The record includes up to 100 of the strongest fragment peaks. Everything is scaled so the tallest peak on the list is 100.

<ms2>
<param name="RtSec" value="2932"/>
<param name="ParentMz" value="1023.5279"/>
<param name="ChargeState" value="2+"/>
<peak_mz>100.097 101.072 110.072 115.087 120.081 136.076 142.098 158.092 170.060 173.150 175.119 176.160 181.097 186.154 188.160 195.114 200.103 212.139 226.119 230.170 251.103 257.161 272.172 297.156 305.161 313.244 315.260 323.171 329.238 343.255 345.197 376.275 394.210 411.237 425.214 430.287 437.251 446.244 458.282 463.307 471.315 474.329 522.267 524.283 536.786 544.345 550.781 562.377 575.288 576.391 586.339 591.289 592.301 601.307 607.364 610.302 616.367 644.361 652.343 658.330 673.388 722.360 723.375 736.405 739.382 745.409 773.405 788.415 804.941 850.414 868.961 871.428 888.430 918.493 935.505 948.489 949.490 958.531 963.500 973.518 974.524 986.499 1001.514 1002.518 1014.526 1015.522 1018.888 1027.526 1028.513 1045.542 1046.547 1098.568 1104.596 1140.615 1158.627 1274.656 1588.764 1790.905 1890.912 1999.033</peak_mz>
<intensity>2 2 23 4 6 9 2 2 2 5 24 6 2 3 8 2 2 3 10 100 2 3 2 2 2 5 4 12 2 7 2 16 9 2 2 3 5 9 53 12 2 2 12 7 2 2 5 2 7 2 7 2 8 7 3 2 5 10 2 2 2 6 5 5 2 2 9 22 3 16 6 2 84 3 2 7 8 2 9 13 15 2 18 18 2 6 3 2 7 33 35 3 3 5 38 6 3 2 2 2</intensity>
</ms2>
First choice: [TMT6plex]-K[Succinyl]WEDLPPQAQSYVR
Certainty: fairly high, 90%
Mods: a TMT 6/10/11-plex tag on the N-terminus and succinylation on K1; Monoisotopic mass: 2045.0421 Da; Error: -0.4 ppm; Explained intensity: 65%; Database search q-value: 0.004; Organism: Mus musculus; Measured neutral mass: 2045.041 Da
Annotation: 175.119 -> y(1); 437.251 -> y(3); 524.283 -> y(4); 652.343 -> y(5); 723.375 -> y(6); 948.489 -> y(8); 1045.542 -> y(9); 1158.627 -> y(10); 1588.764 -> y(13); 458.282 -> b(1); 644.361 -> b(2); 773.405 -> b(3); 888.430 -> b(4); 1001.514 -> b(5); 1098.568 -> b(6); 158.092 -> y(1)-NH3; 257.161 -> y(2)-NH3; 1027.526 -> y(9)-H2O; 1028.513 -> y(9)-NH3; 1140.615 -> y(10)-H2O; 430.287 -> a(1); 616.367 -> a(2); 745.409 -> a(3); 973.518 -> a(5); 1014.526 -> precursor-H2O++; 297.156 -> int PQA; 323.171 -> int PPQ; 394.210 -> int PPQA; 425.214 -> int PQAQ; 522.267 -> int PPQAQ; 101.072 -> imm(Q); 136.076 -> imm(Y); 230.170 -> intact tag; 949.490 -> y(8) M+1; 974.524 -> a(5) M+1; 1002.518 -> b(5) M+1; 1046.547 -> y(9) M+1

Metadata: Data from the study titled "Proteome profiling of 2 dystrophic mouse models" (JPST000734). Sample source (organism): Mus musculus. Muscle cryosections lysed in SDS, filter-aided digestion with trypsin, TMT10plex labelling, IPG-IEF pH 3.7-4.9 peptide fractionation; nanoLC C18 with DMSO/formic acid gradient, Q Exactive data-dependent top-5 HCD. Conditions of this sample: strain: C57BL/6 background; material: tibialis anterior muscle; health: mixed: healthy and Duchenne muscular dystrophy models; time: 80 weeks of age; multiplexed genotypes: wild type, mdx, mdx52 (3 mice each); fraction: IEF fraction 29. The digest was prepared with trypsin. Instrument: Q Exactive, HCD.